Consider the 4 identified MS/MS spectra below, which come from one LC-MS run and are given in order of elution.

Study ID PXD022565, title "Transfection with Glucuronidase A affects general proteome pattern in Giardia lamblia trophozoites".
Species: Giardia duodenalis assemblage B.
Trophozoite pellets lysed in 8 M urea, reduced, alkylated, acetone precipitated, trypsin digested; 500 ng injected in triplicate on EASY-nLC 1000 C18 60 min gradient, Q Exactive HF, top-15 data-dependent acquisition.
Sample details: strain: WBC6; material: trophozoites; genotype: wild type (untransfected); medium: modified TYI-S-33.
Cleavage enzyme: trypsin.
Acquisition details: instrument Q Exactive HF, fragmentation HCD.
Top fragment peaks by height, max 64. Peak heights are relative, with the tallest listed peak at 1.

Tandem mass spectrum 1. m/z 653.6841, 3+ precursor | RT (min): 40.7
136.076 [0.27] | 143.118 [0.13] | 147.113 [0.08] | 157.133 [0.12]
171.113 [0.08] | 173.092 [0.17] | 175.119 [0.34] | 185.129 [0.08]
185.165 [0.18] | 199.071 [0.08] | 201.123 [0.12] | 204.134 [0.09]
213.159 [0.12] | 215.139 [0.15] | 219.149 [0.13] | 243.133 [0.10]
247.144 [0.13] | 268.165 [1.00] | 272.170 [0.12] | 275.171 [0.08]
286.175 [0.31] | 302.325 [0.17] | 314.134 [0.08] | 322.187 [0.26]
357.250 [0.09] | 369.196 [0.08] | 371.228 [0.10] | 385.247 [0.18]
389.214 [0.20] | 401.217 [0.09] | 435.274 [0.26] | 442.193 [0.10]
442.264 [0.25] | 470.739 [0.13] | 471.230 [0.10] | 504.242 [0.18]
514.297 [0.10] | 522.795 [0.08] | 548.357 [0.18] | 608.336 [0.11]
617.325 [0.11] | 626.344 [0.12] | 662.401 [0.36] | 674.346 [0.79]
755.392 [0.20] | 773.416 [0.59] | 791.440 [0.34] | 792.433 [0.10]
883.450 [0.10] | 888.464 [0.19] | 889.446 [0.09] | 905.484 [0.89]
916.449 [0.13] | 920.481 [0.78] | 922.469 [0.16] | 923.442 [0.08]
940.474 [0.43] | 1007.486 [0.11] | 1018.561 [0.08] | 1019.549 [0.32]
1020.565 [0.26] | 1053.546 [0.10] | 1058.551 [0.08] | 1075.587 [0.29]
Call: KLEAPSEQGLNENLLFR selected as M+1
Estimated probability: 0.99
Competing matches: none
Mods: none
Calculated monoisotopic mass: 1957.0269 Da
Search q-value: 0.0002
Neutral mass: 1958.030 Da (M+1 peak)
Residues whose order the peaks leave open: K1-E3, P5-S6
Annotated peaks:
136.076 [0.27] (unassigned) | 143.118 [0.13] (int(GL-CO)) | 147.113 [0.08] (unassigned) | 157.133 [0.12] (unassigned)
171.113 [0.08] (int(GL)) | 173.092 [0.17] (unassigned) | 175.119 [0.34] (y1) | 185.129 [0.08] (unassigned)
185.165 [0.18] (unassigned) | 199.071 [0.08] (unassigned) | 201.123 [0.12] (unassigned) | 204.134 [0.09] (unassigned)
213.159 [0.12] (unassigned) | 215.139 [0.15] (int(LE-CO)) | 219.149 [0.13] (unassigned) | 243.133 [0.10] (int(LE))
247.144 [0.13] (unassigned) | 268.165 [1.00] (unassigned) | 272.170 [0.12] (unassigned) | 275.171 [0.08] (unassigned)
286.175 [0.31] (unassigned) | 302.325 [0.17] (unassigned) | 314.134 [0.08] (int(PSE)) | 322.187 [0.26] (y2)
357.250 [0.09] (unassigned) | 369.196 [0.08] (b7-H2O²⁺) | 371.228 [0.10] (b3) | 385.247 [0.18] (unassigned)
389.214 [0.20] (unassigned) | 401.217 [0.09] (unassigned) | 435.274 [0.26] (y3) | 442.193 [0.10] (int(PSEQ))
442.264 [0.25] (b4) | 470.739 [0.13] (b9²⁺) | 471.230 [0.10] (unassigned) | 504.242 [0.18] (unassigned)
514.297 [0.10] (unassigned) | 522.795 [0.08] (unassigned) | 548.357 [0.18] (y4) | 608.336 [0.11] (b6-H2O)
617.325 [0.11] (unassigned) | 626.344 [0.12] (b6) | 662.401 [0.36] (y5) | 674.346 [0.79] (unassigned)
755.392 [0.20] (b7) | 773.416 [0.59] (unassigned) | 791.440 [0.34] (y6) | 792.433 [0.10] (unassigned)
883.450 [0.10] (b8) | 888.464 [0.19] (y7-NH3) | 889.446 [0.09] (unassigned) | 905.484 [0.89] (y7)
916.449 [0.13] (unassigned) | 920.481 [0.78] (unassigned) | 922.469 [0.16] (b9-H2O) | 923.442 [0.08] (b9-NH3)
940.474 [0.43] (b9) | 1007.486 [0.11] (unassigned) | 1018.561 [0.08] (y8) | 1019.549 [0.32] (unassigned)
1020.565 [0.26] (unassigned) | 1053.546 [0.10] (b10) | 1058.551 [0.08] (y9-NH3) | 1075.587 [0.29] (y9)

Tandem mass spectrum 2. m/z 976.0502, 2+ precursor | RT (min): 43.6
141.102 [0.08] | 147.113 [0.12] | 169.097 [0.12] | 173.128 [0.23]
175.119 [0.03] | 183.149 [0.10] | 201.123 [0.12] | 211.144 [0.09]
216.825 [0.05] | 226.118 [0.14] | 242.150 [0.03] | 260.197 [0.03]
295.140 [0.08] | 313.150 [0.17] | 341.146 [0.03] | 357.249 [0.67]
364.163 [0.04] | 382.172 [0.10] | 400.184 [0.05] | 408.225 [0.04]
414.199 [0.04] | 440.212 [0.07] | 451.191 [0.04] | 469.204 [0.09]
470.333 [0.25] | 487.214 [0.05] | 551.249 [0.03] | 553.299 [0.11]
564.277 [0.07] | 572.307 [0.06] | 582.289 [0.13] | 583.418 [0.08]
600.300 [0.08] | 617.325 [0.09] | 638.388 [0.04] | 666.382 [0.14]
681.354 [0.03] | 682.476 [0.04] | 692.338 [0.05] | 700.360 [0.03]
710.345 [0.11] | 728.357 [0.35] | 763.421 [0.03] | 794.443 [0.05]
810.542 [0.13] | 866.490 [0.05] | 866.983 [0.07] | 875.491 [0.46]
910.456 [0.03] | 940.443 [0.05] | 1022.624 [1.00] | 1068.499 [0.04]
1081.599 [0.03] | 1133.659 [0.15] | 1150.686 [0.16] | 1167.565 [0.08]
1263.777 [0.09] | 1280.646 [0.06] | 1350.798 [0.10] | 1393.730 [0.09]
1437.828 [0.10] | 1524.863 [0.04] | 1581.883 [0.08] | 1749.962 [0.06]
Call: TVPAGSSSLQPDGAVILPIK selected as M+1
Estimated probability: 0.99
Competing matches: none
Mods: none
Calculated monoisotopic mass: 1949.0833 Da
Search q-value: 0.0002
Neutral mass: 1950.086 Da (M+1 peak)
Residues whose order the peaks leave open: T1-V2, P3-A4, P11-D12, G13-V15
Annotated peaks:
141.102 [0.08] (int(PA-CO)) | 147.113 [0.12] (y1) | 169.097 [0.12] (int(PA)) | 173.128 [0.23] (a2)
175.119 [0.03] (unassigned) | 183.149 [0.10] (int(LP-CO)) | 201.123 [0.12] (b2) | 211.144 [0.09] (int(LP))
216.825 [0.05] (unassigned) | 226.118 [0.14] (int(QP)) | 242.150 [0.03] (int(LQ)) | 260.197 [0.03] (y2)
295.140 [0.08] (unassigned) | 313.150 [0.17] (int(PAGS)) | 341.146 [0.03] (int(QPD)) | 357.249 [0.67] (y3)
364.163 [0.04] (unassigned) | 382.172 [0.10] (unassigned) | 400.184 [0.05] (int(PAGSS)) | 408.225 [0.04] (b5-H2O)
414.199 [0.04] (unassigned) | 440.212 [0.07] (int(PDGAV)) | 451.191 [0.04] (unassigned) | 469.204 [0.09] (unassigned)
470.333 [0.25] (y4) | 487.214 [0.05] (int(PAGSSS)) | 551.249 [0.03] (unassigned) | 553.299 [0.11] (int(PDGAVI))
564.277 [0.07] (unassigned) | 572.307 [0.06] (a7) | 582.289 [0.13] (b7-H2O) | 583.418 [0.08] (y5)
600.300 [0.08] (b7) | 617.325 [0.09] (unassigned) | 638.388 [0.04] (unassigned) | 666.382 [0.14] (unassigned)
681.354 [0.03] (unassigned) | 682.476 [0.04] (unassigned) | 692.338 [0.05] (unassigned) | 700.360 [0.03] (unassigned)
710.345 [0.11] (unassigned) | 728.357 [0.35] (unassigned) | 763.421 [0.03] (unassigned) | 794.443 [0.05] (unassigned)
810.542 [0.13] (y8) | 866.490 [0.05] (y18-H2O²⁺) | 866.983 [0.07] (y18-NH3²⁺) | 875.491 [0.46] (y18²⁺)
910.456 [0.03] (b10-H2O) | 940.443 [0.05] (unassigned) | 1022.624 [1.00] (y10) | 1068.499 [0.04] (unassigned)
1081.599 [0.03] (unassigned) | 1133.659 [0.15] (y11-NH3) | 1150.686 [0.16] (y11) | 1167.565 [0.08] (unassigned)
1263.777 [0.09] (y12) | 1280.646 [0.06] (unassigned) | 1350.798 [0.10] (y13) | 1393.730 [0.09] (unassigned)
1437.828 [0.10] (y14) | 1524.863 [0.04] (y15) | 1581.883 [0.08] (y16) | 1749.962 [0.06] (y18)

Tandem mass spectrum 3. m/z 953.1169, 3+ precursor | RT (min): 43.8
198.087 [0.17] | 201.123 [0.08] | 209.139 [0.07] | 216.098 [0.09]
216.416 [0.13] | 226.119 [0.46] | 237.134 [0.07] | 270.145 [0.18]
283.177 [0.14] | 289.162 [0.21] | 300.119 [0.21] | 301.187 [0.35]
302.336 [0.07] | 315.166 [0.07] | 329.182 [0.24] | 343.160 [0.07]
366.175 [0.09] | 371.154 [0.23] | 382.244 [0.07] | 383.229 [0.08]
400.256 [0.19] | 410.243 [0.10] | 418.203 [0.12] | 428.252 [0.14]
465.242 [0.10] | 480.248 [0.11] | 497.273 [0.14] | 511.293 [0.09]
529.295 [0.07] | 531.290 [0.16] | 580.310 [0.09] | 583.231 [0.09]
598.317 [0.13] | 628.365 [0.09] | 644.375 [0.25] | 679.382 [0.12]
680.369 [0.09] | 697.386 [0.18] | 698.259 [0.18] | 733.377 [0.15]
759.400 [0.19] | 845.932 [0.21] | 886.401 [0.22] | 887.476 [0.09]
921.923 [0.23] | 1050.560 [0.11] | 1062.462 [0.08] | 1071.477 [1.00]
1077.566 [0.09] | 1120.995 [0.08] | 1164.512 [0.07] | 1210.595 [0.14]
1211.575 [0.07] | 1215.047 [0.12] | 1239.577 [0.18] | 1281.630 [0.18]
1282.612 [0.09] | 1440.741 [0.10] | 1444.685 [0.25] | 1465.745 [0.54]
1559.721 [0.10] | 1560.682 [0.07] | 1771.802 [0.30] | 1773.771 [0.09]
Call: GTGIVTSVPSDAPDDYAC[Carbamidomethyl]YKDILENR selected as M+1
Estimated probability: 0.99
Competing matches: none
Mods: carbamidomethylation on C18
Calculated monoisotopic mass: 2855.3284 Da
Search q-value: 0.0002
Neutral mass: 2856.329 Da (M+1 peak)
Residues whose order the peaks leave open: G1-G3, P9-D11, P13-D14, Y19-K20, N25-R26
Annotated peaks:
198.087 [0.17] (b3-H2O) | 201.123 [0.08] (int(VT)) | 209.139 [0.07] (unassigned) | 216.098 [0.09] (b3)
216.416 [0.13] (unassigned) | 226.119 [0.46] (unassigned) | 237.134 [0.07] (unassigned) | 270.145 [0.18] (unassigned)
283.177 [0.14] (unassigned) | 289.162 [0.21] (y2) | 300.119 [0.21] (int(PSD)) | 301.187 [0.35] (a4)
302.336 [0.07] (unassigned) | 315.166 [0.07] (unassigned) | 329.182 [0.24] (b4) | 343.160 [0.07] (unassigned)
366.175 [0.09] (unassigned) | 371.154 [0.23] (int(PSDA)) | 382.244 [0.07] (unassigned) | 383.229 [0.08] (unassigned)
400.256 [0.19] (a5) | 410.243 [0.10] (b5-H2O) | 418.203 [0.12] (y3) | 428.252 [0.14] (b5)
465.242 [0.10] (unassigned) | 480.248 [0.11] (unassigned) | 497.273 [0.14] (unassigned) | 511.293 [0.09] (b6-H2O)
529.295 [0.07] (b6) | 531.290 [0.16] (y4) | 580.310 [0.09] (unassigned) | 583.231 [0.09] (unassigned)
598.317 [0.13] (b7-H2O) | 628.365 [0.09] (unassigned) | 644.375 [0.25] (y5) | 679.382 [0.12] (unassigned)
680.369 [0.09] (unassigned) | 697.386 [0.18] (b8-H2O) | 698.259 [0.18] (unassigned) | 733.377 [0.15] (unassigned)
759.400 [0.19] (y6) | 845.932 [0.21] (unassigned) | 886.401 [0.22] (y14²⁺) | 887.476 [0.09] (unassigned)
921.923 [0.23] (y15²⁺) | 1050.560 [0.11] (y8) | 1062.462 [0.08] (y18-H2O²⁺) | 1071.477 [1.00] (y18²⁺)
1077.566 [0.09] (unassigned) | 1120.995 [0.08] (y19²⁺) | 1164.512 [0.07] (y20²⁺) | 1210.595 [0.14] (y9)
1211.575 [0.07] (b23-NH3²⁺) | 1215.047 [0.12] (y21²⁺) | 1239.577 [0.18] (unassigned) | 1281.630 [0.18] (y10)
1282.612 [0.09] (unassigned) | 1440.741 [0.10] (unassigned) | 1444.685 [0.25] (y11) | 1465.745 [0.54] (unassigned)
1559.721 [0.10] (y12) | 1560.682 [0.07] (unassigned) | 1771.802 [0.30] (y14) | 1773.771 [0.09] (unassigned)

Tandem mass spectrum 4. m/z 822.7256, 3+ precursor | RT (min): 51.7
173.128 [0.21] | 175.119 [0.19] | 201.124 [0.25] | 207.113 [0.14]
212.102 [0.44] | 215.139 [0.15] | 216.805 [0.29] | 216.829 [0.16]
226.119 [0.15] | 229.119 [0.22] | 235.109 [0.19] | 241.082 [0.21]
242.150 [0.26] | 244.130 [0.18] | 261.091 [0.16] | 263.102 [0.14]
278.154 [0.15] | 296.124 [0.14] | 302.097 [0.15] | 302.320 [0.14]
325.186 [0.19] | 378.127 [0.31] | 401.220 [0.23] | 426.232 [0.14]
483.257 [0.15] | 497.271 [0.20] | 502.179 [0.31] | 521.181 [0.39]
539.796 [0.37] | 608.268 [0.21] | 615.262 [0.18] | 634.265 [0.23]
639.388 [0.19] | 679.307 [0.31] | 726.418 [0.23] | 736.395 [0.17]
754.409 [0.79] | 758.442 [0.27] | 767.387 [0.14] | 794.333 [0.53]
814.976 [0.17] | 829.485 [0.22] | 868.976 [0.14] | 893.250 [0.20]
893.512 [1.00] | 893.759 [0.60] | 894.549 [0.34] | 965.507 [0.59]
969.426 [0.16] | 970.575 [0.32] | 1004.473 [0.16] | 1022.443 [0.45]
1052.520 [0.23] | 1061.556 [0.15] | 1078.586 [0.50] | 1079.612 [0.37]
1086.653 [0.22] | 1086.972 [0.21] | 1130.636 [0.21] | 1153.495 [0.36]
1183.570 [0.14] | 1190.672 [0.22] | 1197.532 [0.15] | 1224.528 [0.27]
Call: APTQVSGIPNLYAMEVDASNEMK selected as M+1
Estimated probability: 0.98
Competing matches: none
Mods: none
Calculated monoisotopic mass: 2464.1614 Da
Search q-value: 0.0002
Neutral mass: 2465.155 Da (M+1 peak)
Residues whose order the peaks leave open: A1-V5, S6-I8, P9-N10, E15-V16, S19-E21, M22-K23
Annotated peaks:
173.128 [0.21] (unassigned) | 175.119 [0.19] (unassigned) | 201.124 [0.25] (unassigned) | 207.113 [0.14] (unassigned)
212.102 [0.44] (unassigned) | 215.139 [0.15] (unassigned) | 216.805 [0.29] (unassigned) | 216.829 [0.16] (unassigned)
226.119 [0.15] (int(VSG-H2O)) | 229.119 [0.22] (unassigned) | 235.109 [0.19] (unassigned) | 241.082 [0.21] (unassigned)
242.150 [0.26] (a3) | 244.130 [0.18] (int(VSG)) | 261.091 [0.16] (unassigned) | 263.102 [0.14] (unassigned)
278.154 [0.15] (y2) | 296.124 [0.14] (y5-NH3²⁺) | 302.097 [0.15] (unassigned) | 302.320 [0.14] (unassigned)
325.186 [0.19] (int(IPN)) | 378.127 [0.31] (unassigned) | 401.220 [0.23] (unassigned) | 426.232 [0.14] (int(PTQV))
483.257 [0.15] (unassigned) | 497.271 [0.20] (b5) | 502.179 [0.31] (unassigned) | 521.181 [0.39] (unassigned)
539.796 [0.37] (unassigned) | 608.268 [0.21] (y5) | 615.262 [0.18] (unassigned) | 634.265 [0.23] (unassigned)
639.388 [0.19] (unassigned) | 679.307 [0.31] (y6) | 726.418 [0.23] (a8) | 736.395 [0.17] (b8-H2O)
754.409 [0.79] (b8) | 758.442 [0.27] (unassigned) | 767.387 [0.14] (unassigned) | 794.333 [0.53] (y7)
814.976 [0.17] (unassigned) | 829.485 [0.22] (unassigned) | 868.976 [0.14] (unassigned) | 893.250 [0.20] (unassigned)
893.512 [1.00] (unassigned) | 893.759 [0.60] (unassigned) | 894.549 [0.34] (unassigned) | 965.507 [0.59] (b10)
969.426 [0.16] (unassigned) | 970.575 [0.32] (unassigned) | 1004.473 [0.16] (unassigned) | 1022.443 [0.45] (y9)
1052.520 [0.23] (unassigned) | 1061.556 [0.15] (b11-NH3) | 1078.586 [0.50] (b11) | 1079.612 [0.37] (unassigned)
1086.653 [0.22] (unassigned) | 1086.972 [0.21] (unassigned) | 1130.636 [0.21] (unassigned) | 1153.495 [0.36] (y10)
1183.570 [0.14] (unassigned) | 1190.672 [0.22] (unassigned) | 1197.532 [0.15] (unassigned) | 1224.528 [0.27] (y11)